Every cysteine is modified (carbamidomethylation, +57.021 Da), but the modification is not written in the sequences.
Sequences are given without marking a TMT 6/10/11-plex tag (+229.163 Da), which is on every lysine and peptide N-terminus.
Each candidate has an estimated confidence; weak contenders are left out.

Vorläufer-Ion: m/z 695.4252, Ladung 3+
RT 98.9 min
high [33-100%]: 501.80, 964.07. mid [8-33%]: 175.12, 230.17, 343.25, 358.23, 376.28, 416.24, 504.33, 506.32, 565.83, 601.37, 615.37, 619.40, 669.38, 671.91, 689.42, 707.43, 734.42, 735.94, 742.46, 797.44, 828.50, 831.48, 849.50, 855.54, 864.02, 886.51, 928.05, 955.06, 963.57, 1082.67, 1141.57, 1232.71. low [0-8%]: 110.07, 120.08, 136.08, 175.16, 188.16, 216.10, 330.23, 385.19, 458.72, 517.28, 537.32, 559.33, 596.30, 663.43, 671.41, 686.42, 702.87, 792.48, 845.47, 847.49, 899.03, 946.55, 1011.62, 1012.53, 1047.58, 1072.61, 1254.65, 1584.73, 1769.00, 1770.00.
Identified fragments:
mz,ion
175.12,y1+ +R
671.41,y6+
742.46,y7+ +A
855.54,y8+ +I
1011.62,y10+ +GV
506.32,y10++
1082.67,y11+ +A
828.50,y14++ +TKD
864.02,y15++ +A
358.23,b1+ +Q
501.80,b5++
537.32,b6++ +A
565.83,b7++ +G
615.37,b8++ +V
671.91,b9++ +I
707.43,b10++ +A
735.94,b11++ +G
792.48,b12++ +L
849.50,b13++ +N
899.03,b14++ +V
330.23,a1+
689.42,prec-H2O+++
230.17,whole tag
Hits:
1. QATKDAGVIAGLNVLR	99%
Mods: only the fixed ones
Precursor error: +0.9 ppm
Explained intensity: 46%
Bond coverage: 13 of 15
Measured neutral mass: 2083.254 Da
Order not fixed by the main ion series: T3-D5

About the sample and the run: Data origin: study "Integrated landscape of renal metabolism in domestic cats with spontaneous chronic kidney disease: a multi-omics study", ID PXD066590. Species sampled: Felis catus. Sample conditions: material: kidney medulla. Cleaved with trypsin. What were the spectra measured on? Orbitrap Fusion Lumos.